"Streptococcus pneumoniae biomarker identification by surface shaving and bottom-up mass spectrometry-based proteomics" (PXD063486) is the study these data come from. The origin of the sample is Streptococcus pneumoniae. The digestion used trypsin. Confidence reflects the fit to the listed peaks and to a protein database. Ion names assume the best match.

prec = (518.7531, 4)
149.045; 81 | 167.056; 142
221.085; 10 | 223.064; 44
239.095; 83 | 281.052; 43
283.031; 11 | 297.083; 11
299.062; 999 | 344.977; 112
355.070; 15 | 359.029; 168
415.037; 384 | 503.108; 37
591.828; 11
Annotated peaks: 591.828 [y10++]
Top candidate: QSSDSQEQLAEHKNLETK
ID confidence: about even, 60%
Also possible: other - about even, 40%
Neutral mass: 2070.983 Da